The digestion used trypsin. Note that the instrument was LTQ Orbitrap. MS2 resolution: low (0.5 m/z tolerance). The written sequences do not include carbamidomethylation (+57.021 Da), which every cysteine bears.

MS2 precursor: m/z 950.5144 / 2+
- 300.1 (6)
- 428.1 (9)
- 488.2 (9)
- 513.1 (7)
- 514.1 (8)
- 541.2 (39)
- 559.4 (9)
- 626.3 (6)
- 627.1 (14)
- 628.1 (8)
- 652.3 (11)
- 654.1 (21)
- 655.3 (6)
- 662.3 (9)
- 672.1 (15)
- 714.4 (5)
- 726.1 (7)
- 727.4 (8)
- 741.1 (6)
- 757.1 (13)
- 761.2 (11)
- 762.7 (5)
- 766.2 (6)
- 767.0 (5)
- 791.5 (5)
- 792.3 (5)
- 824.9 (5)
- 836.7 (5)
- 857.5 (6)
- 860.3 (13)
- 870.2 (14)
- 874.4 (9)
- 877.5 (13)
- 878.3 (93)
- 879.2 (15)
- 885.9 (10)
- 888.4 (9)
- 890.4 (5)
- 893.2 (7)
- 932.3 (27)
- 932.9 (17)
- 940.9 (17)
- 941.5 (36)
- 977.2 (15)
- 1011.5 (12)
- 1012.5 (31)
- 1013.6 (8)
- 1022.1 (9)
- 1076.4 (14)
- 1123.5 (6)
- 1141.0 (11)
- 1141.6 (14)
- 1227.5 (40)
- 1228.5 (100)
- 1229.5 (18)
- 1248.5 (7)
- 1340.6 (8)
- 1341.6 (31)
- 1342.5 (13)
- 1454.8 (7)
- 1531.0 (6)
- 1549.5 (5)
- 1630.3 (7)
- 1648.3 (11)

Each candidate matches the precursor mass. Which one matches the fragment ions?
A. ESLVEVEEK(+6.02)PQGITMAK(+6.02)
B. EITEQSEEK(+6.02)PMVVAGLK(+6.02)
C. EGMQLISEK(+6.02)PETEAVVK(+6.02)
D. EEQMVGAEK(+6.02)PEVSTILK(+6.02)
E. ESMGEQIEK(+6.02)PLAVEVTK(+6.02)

The answer is C. Matching b and y ions: 5 for A, 5 for B, 18 for C, 5 for D and 5 for E.

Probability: 99%
Matched peaks: 300.1: b3-H2O | 428.1: b4-H2O | 541.2: b5-H2O | 652.3: y6 | 654.1: b6-H2O | 662.3: y12-H2O++ | 672.1: b6 | 741.1: b7-H2O | 824.9: b15++ | 857.5: y15++ | 860.3: y8-H2O or a8 | 870.2: b8-H2O | 874.4: b16++ | 878.3: y8 | 879.2: y8 isotope | 885.9: y16++ | 888.4: b8 | 941.5: precursor-H2O++ | 1012.5: y9 | 1013.6: y9 isotope | 1022.1: b9 | 1123.5: y10-H2O | 1141.6: y10 | 1228.5: y11 | 1229.5: y11 isotope | 1248.5: b11 | 1341.6: y12 | 1342.5: y12 isotope | 1454.8: y13 | 1549.5: b14